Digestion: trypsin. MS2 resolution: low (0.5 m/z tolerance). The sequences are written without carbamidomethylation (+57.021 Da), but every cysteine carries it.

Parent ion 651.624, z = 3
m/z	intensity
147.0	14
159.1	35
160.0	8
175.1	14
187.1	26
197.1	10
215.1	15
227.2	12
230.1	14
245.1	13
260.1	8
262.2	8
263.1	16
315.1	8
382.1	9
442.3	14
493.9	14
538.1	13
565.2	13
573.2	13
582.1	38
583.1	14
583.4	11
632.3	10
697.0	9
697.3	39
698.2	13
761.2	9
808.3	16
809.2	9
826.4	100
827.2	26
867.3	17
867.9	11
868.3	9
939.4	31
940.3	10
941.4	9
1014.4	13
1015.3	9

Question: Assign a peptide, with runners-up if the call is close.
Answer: ITKVYM(+15.99)DFLEDCCSR
ID confidence: near certain
Also possible: nothing close

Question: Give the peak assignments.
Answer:
175.1,y1
262.2,y2
582.1,y4
697.3,y5
826.4,y6
939.4,y7
215.1,b2
442.3,b4
867.3,b7
1014.4,b8
245.1,y2-NH3
565.2,y4-NH3
808.3,y6-H2O
197.1,b2-H2O
187.1,a2
315.1,a3
583.1,y4 isotope
698.2,y5 isotope
809.2,y6-H2O isotope
827.2,y6 isotope
940.3,y7 isotope
1015.3,b8 isotope

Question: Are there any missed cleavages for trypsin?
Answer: 1 missed: after K3.

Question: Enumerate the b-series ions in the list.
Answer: b2, b4, b7 and b8.